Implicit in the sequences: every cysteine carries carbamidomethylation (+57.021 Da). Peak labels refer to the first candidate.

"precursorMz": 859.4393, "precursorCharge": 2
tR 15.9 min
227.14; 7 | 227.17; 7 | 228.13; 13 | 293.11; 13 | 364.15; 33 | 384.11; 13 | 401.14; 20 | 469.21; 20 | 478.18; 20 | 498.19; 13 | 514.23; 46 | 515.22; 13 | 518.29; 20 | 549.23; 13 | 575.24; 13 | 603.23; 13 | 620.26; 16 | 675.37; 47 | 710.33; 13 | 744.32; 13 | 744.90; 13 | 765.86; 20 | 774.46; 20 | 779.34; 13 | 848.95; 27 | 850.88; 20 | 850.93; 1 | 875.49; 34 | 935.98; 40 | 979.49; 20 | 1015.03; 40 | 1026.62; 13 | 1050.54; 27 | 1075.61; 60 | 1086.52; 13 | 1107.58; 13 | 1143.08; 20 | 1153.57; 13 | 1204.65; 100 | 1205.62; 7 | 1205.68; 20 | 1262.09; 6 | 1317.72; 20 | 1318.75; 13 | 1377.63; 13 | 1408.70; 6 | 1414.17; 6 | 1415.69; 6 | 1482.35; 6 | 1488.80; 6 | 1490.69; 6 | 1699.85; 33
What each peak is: 675.37 is y(6), 774.46 is y(7), 875.49 is y(8), 1075.61 is y(10), 1204.65 is y(11), 1317.72 is y(12), 1488.80 is y(14), 744.90 is y(14)(2+), 401.14 is b(4), 514.23 is b(5), 744.32 is b(7), 384.11 is b(4)-17, 850.93 is precursor-17(2+)
ID: DNGNIETVTVAEATKR
Confidence: 0.99
PTMs: none
Chemical formula: C70H120N22O28
Monoisotopic mass: 1716.8642 Da
Error: -0.1 ppm
Cleavages seen: 8 of 15

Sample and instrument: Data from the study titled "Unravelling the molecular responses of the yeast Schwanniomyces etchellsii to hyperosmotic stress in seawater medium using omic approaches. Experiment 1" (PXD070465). Sample conditions: organism: Schwanniomyces etchellsii; strain: CECT 11406; material: yeast cells. The digest was prepared with trypsin. The measurements were made on TripleTOF 6600+.